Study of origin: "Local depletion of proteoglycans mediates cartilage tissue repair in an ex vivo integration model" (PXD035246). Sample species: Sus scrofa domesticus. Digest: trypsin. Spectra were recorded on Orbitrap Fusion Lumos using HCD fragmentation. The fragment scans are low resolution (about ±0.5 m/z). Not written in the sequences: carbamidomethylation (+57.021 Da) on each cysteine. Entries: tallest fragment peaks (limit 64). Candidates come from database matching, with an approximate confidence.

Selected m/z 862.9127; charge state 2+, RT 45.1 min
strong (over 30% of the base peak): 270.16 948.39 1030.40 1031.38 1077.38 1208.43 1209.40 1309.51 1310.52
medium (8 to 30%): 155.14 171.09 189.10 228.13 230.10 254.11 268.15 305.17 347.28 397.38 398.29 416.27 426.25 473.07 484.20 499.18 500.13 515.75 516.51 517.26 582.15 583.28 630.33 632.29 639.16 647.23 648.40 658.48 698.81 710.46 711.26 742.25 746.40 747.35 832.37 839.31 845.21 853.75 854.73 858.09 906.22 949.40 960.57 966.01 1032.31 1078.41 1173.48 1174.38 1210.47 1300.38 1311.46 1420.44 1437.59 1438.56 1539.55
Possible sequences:
#1 STVQTMESDVYTEVK(+8) - 0.99
Mods: a heavy SILAC label on K15 | Theoretical neutral mass: 1723.8066 Da | Precursor error: +2.5 ppm | Neutral mass: 1723.811 Da
Peak identities: 155.14: y1 | 171.09: b2-H2O | 189.10: b2 | 254.11: y2 | 270.16: b3-H2O | 416.27: b4 | 484.20: y4 | 499.18: b5-H2O | 517.26: b5 | 630.33: y5-NH3 or b6-H2O | 647.23: y5 | 648.40: y5 iso1 | 746.40: y6 | 853.75: prec-H2O²⁺ | 948.39: y8 | 949.40: y8 iso1 | 1077.38: y9 | 1208.43: y10 | 1209.40: y10 iso1 | 1309.51: y11 | 1310.52: y11 iso1 | 1437.59: y12